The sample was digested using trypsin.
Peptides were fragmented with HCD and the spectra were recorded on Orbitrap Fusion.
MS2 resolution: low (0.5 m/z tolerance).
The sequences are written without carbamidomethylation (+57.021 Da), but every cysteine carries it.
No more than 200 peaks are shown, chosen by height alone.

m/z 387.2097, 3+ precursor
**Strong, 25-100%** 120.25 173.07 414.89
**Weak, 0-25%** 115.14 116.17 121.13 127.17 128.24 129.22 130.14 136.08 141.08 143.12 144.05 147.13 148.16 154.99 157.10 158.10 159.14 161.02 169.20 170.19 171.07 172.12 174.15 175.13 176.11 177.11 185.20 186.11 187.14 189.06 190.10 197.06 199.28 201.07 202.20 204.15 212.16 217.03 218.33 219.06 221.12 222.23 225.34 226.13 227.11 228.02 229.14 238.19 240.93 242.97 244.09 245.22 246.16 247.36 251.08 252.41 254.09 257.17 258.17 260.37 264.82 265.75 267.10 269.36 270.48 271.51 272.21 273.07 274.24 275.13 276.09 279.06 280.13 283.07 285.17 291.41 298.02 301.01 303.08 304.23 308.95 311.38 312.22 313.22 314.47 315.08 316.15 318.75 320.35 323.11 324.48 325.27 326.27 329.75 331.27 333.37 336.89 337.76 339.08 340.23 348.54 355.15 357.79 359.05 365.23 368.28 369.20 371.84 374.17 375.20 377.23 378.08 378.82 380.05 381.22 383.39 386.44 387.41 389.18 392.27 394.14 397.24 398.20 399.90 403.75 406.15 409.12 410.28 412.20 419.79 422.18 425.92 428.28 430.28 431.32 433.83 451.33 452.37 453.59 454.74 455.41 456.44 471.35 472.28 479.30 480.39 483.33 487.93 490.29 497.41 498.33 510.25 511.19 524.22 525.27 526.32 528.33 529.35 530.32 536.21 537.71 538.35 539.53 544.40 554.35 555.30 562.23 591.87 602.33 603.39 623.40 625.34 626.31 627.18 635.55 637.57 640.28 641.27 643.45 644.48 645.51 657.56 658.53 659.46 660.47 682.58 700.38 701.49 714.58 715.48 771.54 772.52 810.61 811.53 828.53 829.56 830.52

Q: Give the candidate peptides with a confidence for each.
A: SLMGGGEGPVKK
Confidence: 99%

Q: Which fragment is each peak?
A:
147.13	y1+
275.13	y2+
528.33	y5+
357.79	y7++
771.54	y8+
828.53	y9+
414.89	y9++
480.39	y10++
201.07	b2+
257.17	y2-H2O+
173.07	a2+
129.22	y1-H2O+ or y2-H2O++
529.35	y5+ iso1
772.52	y8+ iso1
829.56	y9+ iso1

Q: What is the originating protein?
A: Acetyl-coenzyme A synthetase (acsA, A9W5V0), residues 362 to 373.

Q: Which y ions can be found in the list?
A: y1, y2, y5, y7, y8, y9 and y10.

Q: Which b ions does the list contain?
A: b2.

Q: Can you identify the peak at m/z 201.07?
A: m/z 201.07 is due to b2+, that is, the first 2 residues (SL), charge 1+.